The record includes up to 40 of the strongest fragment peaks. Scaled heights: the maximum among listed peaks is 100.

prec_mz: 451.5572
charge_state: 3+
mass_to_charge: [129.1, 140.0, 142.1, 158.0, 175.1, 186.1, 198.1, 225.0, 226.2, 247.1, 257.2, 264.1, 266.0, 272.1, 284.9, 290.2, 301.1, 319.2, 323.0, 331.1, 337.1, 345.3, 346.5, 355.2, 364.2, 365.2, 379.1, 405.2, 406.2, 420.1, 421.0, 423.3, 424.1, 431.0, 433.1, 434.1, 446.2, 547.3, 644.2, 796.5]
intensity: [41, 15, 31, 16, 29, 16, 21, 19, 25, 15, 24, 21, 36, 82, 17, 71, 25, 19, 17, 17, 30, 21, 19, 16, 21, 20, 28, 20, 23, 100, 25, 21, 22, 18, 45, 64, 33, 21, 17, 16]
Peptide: TNKPST(ph)PTTAVR (possible); or T(ph)NKPSTPTTAVR (unlikely); or TNKPS(ph)TPTTAVR (unlikely)
From protein: Spastin (Spast, Q9QYY8)
Fragment assignments for the first candidate: 158.0 [y1-17]; 175.1 [y1]; 198.1 [b2-18]; 257.2 [y2-17]; 323.0 [y6(2+)]; 345.3 [y3]; 355.2 [b6(2+) or b7-98(2+)]; 364.2 [y7-98(2+)]; 405.2 [b8-98(2+)]; 423.3 [b4-18]; 446.2 [y4]; 547.3 [y5]; 644.2 [y6]

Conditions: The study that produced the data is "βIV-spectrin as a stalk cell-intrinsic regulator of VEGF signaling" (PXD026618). Sample origin: Mus musculus. Data were collected on Orbitrap Fusion Lumos. Fragment m/z values are accurate only to about 0.5.